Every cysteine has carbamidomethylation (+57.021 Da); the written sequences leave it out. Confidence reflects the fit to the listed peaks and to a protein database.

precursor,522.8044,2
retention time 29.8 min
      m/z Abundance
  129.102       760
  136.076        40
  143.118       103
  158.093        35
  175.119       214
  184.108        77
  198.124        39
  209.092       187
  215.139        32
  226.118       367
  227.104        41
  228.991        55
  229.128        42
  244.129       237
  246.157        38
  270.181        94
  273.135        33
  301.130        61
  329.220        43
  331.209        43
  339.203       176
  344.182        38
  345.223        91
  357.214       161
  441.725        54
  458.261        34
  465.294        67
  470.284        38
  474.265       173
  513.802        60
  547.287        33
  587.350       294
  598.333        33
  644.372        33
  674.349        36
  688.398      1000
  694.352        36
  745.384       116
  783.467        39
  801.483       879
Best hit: DKLTLEVAR
Assignment confidence: high
Chemical formula: C45H81N13O15
Mass error: -3.1 ppm
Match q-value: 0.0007
Neutral mass: 1043.594 Da
Stretches of unproven order: none
Matched peaks: 688.40 y6 | 801.48 y7 | 226.12 b2-H2O | 587.35 y5 | 244.13 b2 | 175.12 y1 | 339.20 b3-H2O | 474.27 y4 | 357.21 b3 | 345.22 y3 | 465.29 y8(2+) | 513.80 p-H2O(2+) | 329.22 a3 | 229.13 y2-NH3 | 227.10 b2-NH3 | 783.47 y7-H2O | 344.18 internal TLE | 246.16 y2 | 158.09 y1-NH3 | 458.26 b4 | 215.14 internal LT

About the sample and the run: Recorded for this sample: organism: Metallosphaera javensis; material: whole cells; treatment: none (host monoculture). Digest: trypsin. Fragmentation: HCD; instrument: Orbitrap Exploris 480.